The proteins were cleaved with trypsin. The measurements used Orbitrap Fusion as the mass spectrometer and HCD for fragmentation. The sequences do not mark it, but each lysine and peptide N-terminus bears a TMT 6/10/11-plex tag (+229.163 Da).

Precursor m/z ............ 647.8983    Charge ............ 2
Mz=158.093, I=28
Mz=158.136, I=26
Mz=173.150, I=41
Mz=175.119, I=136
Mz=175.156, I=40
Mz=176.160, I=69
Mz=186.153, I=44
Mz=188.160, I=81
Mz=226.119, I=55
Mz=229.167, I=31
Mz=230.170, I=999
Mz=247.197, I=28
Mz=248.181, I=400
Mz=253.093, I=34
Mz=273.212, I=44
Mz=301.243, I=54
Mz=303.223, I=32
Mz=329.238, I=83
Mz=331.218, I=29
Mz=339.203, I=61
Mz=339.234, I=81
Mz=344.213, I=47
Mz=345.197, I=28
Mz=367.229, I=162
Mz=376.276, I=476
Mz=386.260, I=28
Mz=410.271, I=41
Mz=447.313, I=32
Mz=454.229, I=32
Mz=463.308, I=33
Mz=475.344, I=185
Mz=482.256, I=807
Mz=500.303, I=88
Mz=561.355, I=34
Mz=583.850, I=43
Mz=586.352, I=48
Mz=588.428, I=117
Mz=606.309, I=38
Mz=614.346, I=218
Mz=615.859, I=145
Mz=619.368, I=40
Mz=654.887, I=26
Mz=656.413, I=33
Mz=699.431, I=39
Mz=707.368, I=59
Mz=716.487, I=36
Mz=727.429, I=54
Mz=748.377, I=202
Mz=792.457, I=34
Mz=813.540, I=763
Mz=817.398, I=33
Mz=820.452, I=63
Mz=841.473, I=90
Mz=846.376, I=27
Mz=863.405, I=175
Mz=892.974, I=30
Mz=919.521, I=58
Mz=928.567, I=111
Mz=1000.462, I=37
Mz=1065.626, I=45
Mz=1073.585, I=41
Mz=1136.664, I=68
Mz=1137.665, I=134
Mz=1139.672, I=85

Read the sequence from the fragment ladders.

A neutral mass of 1293.782 Da follows from the precursor at m/z 647.8983 with charge 2+.

In the y series, reading runs from the C-terminus and begins at water plus a proton (19.018):
y1 376.276: +357.258 = K(+229.16)
y2 475.344: +99.068 = V
y3 588.428: +113.084 = L/I
y4 716.487: +128.059 = Q
y5 813.540: +97.053 = P
y6 928.567: +115.027 = D
Spacing between the final y ion and MH+: 366.22 = H with the terminal +229.16

b series, read from the N-terminus, beginning at a proton (1.007):
b1 367.229: +366.222 = H with the terminal +229.16
b2 482.256: +115.027 = D
b4 707.368: +225.112 = perhaps P + Q (order unknown)
b5 820.452: +113.084 = L/I
b6 919.521: +99.069 = V
Difference between MH+ less water and the last b ion: 357.26 = K(+229.16)

Calculated mass 1293.781 Da; matched peptide HDPQLVK. Telling L from I takes more than these masses.

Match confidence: 0.99
Labelled peaks: internal-PQ at 226.119; cleaved tag at 230.170; internal-PQL at 339.203; a1 at 339.234; b1 at 367.229; y1 at 376.276; internal-DPQL at 454.229; y2 at 475.344; b2 at 482.256; y3 at 588.428; b4 at 707.368; y4 at 716.487; a5 at 792.457; y5 at 813.540; b5 at 820.452; b6 at 919.521; y6 at 928.567